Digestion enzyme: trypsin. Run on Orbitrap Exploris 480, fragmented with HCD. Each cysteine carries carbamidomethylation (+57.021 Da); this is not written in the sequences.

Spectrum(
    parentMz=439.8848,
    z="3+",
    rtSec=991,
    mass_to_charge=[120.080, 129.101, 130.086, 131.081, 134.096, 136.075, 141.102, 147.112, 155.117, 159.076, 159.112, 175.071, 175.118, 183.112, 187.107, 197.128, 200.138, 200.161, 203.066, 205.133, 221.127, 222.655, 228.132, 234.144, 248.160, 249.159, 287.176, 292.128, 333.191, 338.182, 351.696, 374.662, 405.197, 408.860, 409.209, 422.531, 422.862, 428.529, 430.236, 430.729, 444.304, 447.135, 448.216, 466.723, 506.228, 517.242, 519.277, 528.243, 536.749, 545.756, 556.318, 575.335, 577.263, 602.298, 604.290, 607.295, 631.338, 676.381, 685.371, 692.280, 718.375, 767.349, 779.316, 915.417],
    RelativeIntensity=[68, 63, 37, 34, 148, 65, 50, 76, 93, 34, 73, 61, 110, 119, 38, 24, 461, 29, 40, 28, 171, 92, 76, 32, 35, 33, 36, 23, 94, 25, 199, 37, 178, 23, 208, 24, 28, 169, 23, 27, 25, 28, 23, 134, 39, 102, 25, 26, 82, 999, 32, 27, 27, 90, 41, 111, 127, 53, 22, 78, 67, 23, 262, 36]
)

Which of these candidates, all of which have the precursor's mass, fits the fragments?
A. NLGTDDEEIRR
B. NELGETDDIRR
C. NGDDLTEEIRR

Answer: A, NLGTDDEEIRR. Matches (b and y ions) = 11 for A, 4 for B and 6 for C.

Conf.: very strong
Interpreted peaks: 545.756 (y(9)++), 200.138 (a(2)), 409.209 (y(6)++), 351.696 (y(5)++), 466.723 (y(7)++), 175.118 (y(1)), 517.242 (y(8)++), 222.655 (y(3)++), 602.298 (y(10)++), 536.749 (y(9)-H2O++), 228.132 (b(2)), 915.417 (y(7)-NH3), 287.176 (y(4)++), 131.081 (int(GT-CO)), 159.076 (int(GT)), 556.318 (y(4)-NH3), 444.304 (y(3))